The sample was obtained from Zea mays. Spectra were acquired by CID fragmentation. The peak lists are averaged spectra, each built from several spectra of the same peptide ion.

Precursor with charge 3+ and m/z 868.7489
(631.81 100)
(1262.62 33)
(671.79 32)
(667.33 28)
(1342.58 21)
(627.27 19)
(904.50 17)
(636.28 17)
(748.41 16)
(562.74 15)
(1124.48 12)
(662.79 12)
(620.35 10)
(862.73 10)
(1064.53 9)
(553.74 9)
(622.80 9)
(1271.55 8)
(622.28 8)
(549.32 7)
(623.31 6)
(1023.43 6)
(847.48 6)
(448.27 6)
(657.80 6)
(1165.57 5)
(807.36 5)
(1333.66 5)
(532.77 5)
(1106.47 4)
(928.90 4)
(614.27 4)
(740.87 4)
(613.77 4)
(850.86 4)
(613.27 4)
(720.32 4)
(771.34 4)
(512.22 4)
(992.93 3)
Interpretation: KPMESSFTDTFAPTC[Carbamidomethyl]GVQATTLSK (confidence 0.99)
Modified residues: carbamidomethylation on C15
Intensity explained: 92%
Backbone bonds with an ion: 13 of 23
Residues whose order the peaks leave open: K1-F7, T8-D9, T21-K24
Peak identities:
y4	448.27
y5	549.32
y6	620.35
y7	748.41
y8	847.48
y9	904.50
y10	1064.53
y10^2+	532.77
y11	1165.57
y12	1262.62
y12^2+	631.81
y13	1333.66
y13^2+	667.33
y14^2+	740.87
b7	807.36
b9	1023.43
b9^2+	512.22
b10	1124.48
b10^2+	562.74
b11	1271.55
b11^2+	636.28
b12	1342.58
b12^2+	671.79
b13^2+	720.32
b15^2+	850.86
b17^2+	928.90
b18^2+	992.93
y12-NH3^2+	623.31
b10-H2O	1106.47
b10-H2O^2+	553.74
b11-H2O^2+	627.27
b12-H2O^2+	662.79
p-H2O^3+	862.73